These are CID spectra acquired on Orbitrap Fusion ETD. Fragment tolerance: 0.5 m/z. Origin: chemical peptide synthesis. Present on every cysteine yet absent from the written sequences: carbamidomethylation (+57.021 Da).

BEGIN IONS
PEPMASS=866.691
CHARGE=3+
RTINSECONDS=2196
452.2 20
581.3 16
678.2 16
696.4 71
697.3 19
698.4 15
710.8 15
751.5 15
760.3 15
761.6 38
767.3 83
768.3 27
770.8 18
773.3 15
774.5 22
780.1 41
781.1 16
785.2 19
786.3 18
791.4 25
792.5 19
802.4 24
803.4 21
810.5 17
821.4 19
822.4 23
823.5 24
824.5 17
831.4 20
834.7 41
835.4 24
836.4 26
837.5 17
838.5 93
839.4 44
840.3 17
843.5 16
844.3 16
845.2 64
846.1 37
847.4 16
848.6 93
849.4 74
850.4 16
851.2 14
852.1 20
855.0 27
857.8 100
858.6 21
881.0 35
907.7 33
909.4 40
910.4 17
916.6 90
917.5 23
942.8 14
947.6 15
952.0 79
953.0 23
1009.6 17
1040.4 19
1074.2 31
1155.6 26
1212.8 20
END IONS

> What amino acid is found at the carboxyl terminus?
Arginine (R)

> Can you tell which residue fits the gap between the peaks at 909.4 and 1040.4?
Gap: 131.0 | Match: methionine (M) | Residue mass: 131.0

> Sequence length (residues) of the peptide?
Residues: 21.

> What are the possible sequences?
ELDDYREESEEYMAAADEYNR (prob. 0.99)

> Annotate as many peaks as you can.
y3 452.2
y4 581.3
y5 696.4
y5 13C 697.3
y6 767.3
y6 13C 768.3
b12^2 780.1
y7 838.5
b13^2 845.2
b14^2 881.0
y8 909.4
y8 13C 910.4
b15^2 916.6
b16^2 952.0
b17^2 1009.6
y9 1040.4
b18^2 1074.2
b19^2 1155.6
b20^2 1212.8

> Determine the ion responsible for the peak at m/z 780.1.
At m/z 780.1: b12^2, corresponding to the first 12 residues (ELDDYREESEEY), charge 2+.